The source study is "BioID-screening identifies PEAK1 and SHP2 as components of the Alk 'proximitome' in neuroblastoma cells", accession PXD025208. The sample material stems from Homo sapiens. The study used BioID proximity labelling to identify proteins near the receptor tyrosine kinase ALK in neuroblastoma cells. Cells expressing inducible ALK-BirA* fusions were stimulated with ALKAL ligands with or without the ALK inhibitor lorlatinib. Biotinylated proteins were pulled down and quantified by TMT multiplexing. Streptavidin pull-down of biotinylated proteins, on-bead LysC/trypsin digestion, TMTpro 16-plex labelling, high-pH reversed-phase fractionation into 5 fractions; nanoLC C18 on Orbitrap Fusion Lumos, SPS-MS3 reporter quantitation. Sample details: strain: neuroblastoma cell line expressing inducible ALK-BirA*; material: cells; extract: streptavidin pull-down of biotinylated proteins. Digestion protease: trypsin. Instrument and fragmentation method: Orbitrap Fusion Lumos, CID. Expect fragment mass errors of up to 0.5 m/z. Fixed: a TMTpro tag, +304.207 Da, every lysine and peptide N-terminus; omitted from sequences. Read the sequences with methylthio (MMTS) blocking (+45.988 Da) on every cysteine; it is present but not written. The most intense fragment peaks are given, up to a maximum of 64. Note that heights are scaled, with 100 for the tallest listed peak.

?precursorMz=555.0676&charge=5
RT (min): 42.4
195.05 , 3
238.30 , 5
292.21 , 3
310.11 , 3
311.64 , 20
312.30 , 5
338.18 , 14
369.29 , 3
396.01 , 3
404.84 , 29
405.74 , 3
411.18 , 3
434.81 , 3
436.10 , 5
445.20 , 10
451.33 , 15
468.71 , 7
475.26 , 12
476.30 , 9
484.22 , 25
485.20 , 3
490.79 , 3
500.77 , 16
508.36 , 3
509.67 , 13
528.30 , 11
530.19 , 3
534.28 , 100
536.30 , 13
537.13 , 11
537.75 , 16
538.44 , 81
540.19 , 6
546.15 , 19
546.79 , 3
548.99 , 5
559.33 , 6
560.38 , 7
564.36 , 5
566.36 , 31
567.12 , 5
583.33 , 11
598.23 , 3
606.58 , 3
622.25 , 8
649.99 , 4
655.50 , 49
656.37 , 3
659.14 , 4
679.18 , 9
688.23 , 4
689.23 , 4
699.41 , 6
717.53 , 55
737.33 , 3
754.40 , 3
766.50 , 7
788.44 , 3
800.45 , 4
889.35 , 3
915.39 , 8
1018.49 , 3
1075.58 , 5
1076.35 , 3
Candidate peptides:
  RQEEIDYRPDGGAGDADFHYR: 90%
Molecular formula: C113[13C]7H176N34[15N]2O40 | Intensity explained: 45% | Bonds covered: 7 of 20 | Order not fixed by the main ion series: R1-D6, Y7-D10, G11-D15, Y20-R21
What each peak is:
m/z 311.64: y4^2
m/z 338.18: y2
m/z 404.84: y6^2
m/z 475.26: y3
m/z 536.30: b10^3
m/z 538.44: b6^2
m/z 566.36: y15^3
m/z 583.33: y11^2
m/z 622.25: y4
m/z 655.50: b15^3
m/z 679.18: b16^3
m/z 717.53: b17^3
m/z 737.33: y5